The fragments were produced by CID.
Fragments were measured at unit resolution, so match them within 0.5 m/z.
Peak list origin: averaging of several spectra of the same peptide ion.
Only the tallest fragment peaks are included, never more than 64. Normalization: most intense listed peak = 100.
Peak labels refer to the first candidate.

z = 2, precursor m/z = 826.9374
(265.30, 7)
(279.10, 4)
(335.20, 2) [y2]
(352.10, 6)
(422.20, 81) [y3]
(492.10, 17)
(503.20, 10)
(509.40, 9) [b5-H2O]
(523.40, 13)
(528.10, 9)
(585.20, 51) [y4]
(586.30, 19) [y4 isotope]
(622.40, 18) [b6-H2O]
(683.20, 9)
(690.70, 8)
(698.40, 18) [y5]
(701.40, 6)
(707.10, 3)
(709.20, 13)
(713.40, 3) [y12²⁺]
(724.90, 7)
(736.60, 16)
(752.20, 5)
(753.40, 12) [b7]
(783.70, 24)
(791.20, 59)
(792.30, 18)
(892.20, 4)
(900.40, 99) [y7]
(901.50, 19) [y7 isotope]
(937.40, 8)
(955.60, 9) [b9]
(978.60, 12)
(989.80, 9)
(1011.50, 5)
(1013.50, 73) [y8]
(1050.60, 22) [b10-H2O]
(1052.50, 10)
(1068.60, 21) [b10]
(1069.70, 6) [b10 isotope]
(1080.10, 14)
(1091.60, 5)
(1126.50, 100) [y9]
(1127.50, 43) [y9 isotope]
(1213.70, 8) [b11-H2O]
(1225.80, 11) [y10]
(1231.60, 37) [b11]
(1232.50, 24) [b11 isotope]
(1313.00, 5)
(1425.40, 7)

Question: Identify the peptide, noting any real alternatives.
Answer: LNLSVILSDIYSC(+57.02)R
Estimated confidence: very strong